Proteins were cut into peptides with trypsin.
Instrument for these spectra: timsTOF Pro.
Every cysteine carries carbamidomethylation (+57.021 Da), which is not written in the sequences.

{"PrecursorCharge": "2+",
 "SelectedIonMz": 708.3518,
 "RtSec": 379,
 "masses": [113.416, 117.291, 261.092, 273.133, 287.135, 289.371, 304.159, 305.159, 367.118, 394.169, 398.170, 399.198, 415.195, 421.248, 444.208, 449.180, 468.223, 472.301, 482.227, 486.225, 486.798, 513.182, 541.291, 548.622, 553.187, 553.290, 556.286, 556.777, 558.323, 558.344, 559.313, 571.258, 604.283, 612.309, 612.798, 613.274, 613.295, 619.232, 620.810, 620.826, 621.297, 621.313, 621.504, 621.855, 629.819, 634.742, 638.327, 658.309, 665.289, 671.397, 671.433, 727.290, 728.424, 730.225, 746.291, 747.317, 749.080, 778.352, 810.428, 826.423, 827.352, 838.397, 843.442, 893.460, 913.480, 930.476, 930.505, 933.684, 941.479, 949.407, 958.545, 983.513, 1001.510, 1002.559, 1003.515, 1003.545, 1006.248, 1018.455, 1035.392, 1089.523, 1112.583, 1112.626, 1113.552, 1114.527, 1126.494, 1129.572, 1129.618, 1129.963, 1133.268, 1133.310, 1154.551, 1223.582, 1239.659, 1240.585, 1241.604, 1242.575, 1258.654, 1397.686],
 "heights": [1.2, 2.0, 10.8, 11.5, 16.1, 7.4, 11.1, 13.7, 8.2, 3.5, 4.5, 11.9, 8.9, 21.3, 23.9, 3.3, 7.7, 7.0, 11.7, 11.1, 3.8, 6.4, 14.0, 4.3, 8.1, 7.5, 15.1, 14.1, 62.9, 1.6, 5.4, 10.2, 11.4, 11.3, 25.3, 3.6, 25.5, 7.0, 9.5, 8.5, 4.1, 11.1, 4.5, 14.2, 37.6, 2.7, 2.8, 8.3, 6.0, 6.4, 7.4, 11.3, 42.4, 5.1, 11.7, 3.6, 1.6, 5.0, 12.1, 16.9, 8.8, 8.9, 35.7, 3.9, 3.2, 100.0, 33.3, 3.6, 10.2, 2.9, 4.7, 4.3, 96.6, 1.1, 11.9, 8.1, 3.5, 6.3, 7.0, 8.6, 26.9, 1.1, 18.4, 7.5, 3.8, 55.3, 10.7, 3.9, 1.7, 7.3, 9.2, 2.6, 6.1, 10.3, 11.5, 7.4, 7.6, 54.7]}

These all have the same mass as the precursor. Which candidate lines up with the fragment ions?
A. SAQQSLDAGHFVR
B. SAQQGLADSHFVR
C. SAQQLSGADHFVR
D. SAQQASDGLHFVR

Choice D (SAQQASDGLHFVR).

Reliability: very strong
Assigned peaks: 287.135 = b3, 398.170 = b4-NH3, 399.198 = internal AQQA, 415.195 = b4, 421.248 = y3, 468.223 = b5-H2O, 486.225 = b5, 541.291 = y4-NH3, 556.286 = y10-H2O(2+), 556.777 = y10-NH3(2+), 558.323 = y4, 620.810 = y11-NH3(2+), 621.297 = b12(2+), 621.313 = y11-NH3(2+) M+1, 671.397 = y5, 727.290 = b8-H2O, 728.424 = y6, 826.423 = y7-NH3, 843.442 = y7, 930.476 = y8, 983.513 = y9-H2O, 1001.510 = y9, 1129.572 = y10, 1223.582 = b12-H2O, 1240.585 = y11-NH3, 1241.604 = b12